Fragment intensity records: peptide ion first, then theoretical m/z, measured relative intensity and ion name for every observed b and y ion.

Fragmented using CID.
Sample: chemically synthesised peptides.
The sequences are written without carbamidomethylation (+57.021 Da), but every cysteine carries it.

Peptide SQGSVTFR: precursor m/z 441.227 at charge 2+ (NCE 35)
    (175.119, 1) y1
    (216.098, 36) b2
    (273.119, 4) b3
    (305.171, 1) y5²⁺
    (322.187, 3) y2
    (360.151, 3) b4
    (397.711, 3) y7²⁺
    (423.235, 25) y3
    (459.220, 2) b5
    (522.303, 8) y4
    (560.267, 1) b6
    (609.336, 7) y5
    (666.357, 100) y6
    (707.336, 1) b7
    (794.416, 1) y7

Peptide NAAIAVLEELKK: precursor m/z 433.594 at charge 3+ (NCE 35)
    (138.108, 1) y2²⁺
    (147.113, 1) y1
    (186.087, 8) b2
    (194.650, 1) y3²⁺
    (257.124, 3) b3
    (259.171, 1) y4²⁺
    (275.208, 1) y2
    (323.692, 1) y5²⁺
    (370.208, 1) b4
    (380.234, 2) y6²⁺
    (388.292, 1) y3
    (441.246, 1) b5
    (465.287, 12) y8²⁺
    (517.334, 1) y4
    (521.829, 23) y9²⁺
    (540.314, 1) b6
    (557.348, 100) y10²⁺
    (576.835, 1) b11²⁺
    (592.866, 17) y11²⁺
    (646.377, 1) y5
    (653.398, 1) b7
    (759.461, 1) y6
    (782.441, 1) b8
    (858.529, 1) y7
    (911.483, 1) b9
    (929.567, 1) y8
    (1024.567, 1) b10

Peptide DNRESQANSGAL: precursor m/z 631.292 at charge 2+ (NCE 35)
    (203.139, 3) y2
    (230.077, 1) b2
    (260.160, 3) y3
    (347.193, 8) y4
    (386.178, 4) b3
    (401.178, 3) b7²⁺
    (458.199, 2) b8²⁺
    (461.235, 8) y5
    (501.715, 4) b9²⁺
    (515.221, 9) b4
    (516.757, 4) y10²⁺
    (530.226, 15) b10²⁺
    (532.273, 15) y6
    (565.745, 100) b11²⁺
    (573.779, 9) y11²⁺
    (602.253, 9) b5
    (660.331, 4) y7
    (730.311, 20) b6
    (747.363, 5) y8
    (801.349, 20) b7
    (876.406, 3) y9
    (915.391, 24) b8
    (1002.424, 12) b9
    (1032.507, 1) y10
    (1059.445, 7) b10
    (1130.482, 3) b11
    (1146.550, 1) y11